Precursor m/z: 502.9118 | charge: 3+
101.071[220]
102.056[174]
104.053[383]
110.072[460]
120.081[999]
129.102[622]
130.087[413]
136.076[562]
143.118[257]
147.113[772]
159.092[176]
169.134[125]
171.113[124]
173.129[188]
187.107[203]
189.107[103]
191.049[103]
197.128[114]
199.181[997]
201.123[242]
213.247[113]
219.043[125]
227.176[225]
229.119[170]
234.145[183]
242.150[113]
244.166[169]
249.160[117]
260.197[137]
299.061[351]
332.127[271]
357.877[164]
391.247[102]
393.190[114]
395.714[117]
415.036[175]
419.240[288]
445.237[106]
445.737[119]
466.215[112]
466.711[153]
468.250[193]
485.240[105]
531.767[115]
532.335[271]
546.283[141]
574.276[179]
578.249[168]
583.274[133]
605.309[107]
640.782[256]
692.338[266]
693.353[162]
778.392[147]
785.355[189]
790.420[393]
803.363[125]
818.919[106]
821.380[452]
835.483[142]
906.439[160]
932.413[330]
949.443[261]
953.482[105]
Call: LLDCLQESHSFSK, probable
Mods: none | Elemental formula: C65H103N17O22S | Calculated mass: 1505.7184 Da | Precursor error: -3.2 ppm | Share of listed intensity explained: 57% | Cleavages seen: 10 of 12 | From protein: Brefeldin A-inhibited guanine nucleotide-exchange protein 2 (Arfgef2, A2A5R2) | Taxon: Mus musculus | Observed mass: 1505.714 Da | Order taken from the database: S10-F11
Explained peaks: 101.07 (imm Q), 102.06 (imm E), 110.07 (imm H), 120.08 (imm F), 129.10 (y1-H2O), 130.09 (y1-NH3), 147.11 (y1), 191.05 (internal DC-CO), 199.18 (a2), 201.12 (internal LD-CO), 219.04 (internal DC), 227.18 (b2), 229.12 (internal LD), 234.15 (y2), 242.15 (internal LQ), 332.13 (internal LDC), 466.22 (y8-H2O++), 466.71 (y8-NH3++), 468.25 (y4), 531.77 (y9++), 583.27 (y10++), 605.31 (y5), 640.78 (y11++), 692.34 (y6), 803.36 (y7-H2O), 821.38 (y7), 932.41 (y8-NH3), 949.44 (y8)

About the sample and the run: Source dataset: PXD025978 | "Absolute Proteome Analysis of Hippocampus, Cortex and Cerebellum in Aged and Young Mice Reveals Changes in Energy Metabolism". The analysed material came from Mus musculus. The sample: strain: C57BL/10J; extract: SDS lysate, MED FASP LysC and trypsin digest. Enzyme: trypsin. Measured on Q Exactive HF (HCD).